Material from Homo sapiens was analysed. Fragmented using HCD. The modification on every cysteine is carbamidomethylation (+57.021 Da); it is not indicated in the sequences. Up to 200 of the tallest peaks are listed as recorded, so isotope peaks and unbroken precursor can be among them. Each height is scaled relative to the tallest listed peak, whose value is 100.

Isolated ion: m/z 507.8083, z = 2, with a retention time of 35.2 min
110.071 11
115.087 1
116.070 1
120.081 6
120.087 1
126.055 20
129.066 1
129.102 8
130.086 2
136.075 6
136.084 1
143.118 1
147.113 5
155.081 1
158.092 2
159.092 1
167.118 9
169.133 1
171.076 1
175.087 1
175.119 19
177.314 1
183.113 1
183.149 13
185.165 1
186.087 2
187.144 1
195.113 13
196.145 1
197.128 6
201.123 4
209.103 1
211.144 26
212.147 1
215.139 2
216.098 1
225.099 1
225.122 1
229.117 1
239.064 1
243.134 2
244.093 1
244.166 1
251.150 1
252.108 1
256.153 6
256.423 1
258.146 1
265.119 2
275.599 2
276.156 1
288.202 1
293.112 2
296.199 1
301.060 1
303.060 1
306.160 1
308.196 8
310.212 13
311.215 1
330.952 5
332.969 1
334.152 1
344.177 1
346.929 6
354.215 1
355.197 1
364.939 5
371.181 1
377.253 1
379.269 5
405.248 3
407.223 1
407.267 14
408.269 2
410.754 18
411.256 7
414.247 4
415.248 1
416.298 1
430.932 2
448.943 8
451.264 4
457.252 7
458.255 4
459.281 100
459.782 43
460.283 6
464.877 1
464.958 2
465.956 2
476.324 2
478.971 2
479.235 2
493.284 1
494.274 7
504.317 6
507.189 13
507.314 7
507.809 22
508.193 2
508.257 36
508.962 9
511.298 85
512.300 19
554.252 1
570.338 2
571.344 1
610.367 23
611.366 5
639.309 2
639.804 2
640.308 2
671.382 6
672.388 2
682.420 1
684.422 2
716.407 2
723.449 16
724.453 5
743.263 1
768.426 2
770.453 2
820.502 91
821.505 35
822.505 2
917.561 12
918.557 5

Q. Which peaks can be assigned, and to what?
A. y1-NH3 = 158.092, a2 = 167.118, int(VP-CO) = 169.133, y1 = 175.119, int(PL-CO) = 183.149, b2 = 195.113, int(VP) = 197.128, int(PL) = 211.144, int(PL)+i = 212.147, y5(2+) = 256.153, int(PPL) = 308.196, int(PLV) = 310.212, int(PLV)+i = 311.215, a4 = 377.253, b4 = 405.248, int(PPLV) = 407.267, int(PPLV)+i = 408.269, y8(2+) = 410.754, y8(2+)+i = 411.256, y4 = 414.247, y4+i = 415.248, y9(2+) = 459.281, y9(2+)+i = 459.782, y9(2+)+2i = 460.283, a5 = 476.324, y5-NH3 = 494.274, b5 = 504.317, parent(2+) = 507.809, y5 = 511.298, y5+i = 512.300, y6 = 610.367, y6+i = 611.366, y7 = 723.449, y7+i = 724.453, y8 = 820.502, y8+i = 821.505, y8+2i = 822.505, y9 = 917.561, y9+i = 918.557

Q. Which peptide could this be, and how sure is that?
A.
  PPPLVPPAAR	99%

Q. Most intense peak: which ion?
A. m/z 459.281 is y9(2+): the last 9 residues (PPLVPPAAR), charge 2+.

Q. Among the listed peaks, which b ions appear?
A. b2, b4 and b5.

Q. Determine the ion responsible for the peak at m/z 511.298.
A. m/z 511.298, ion y5, the last 5 residues (PPAAR), charge 1+.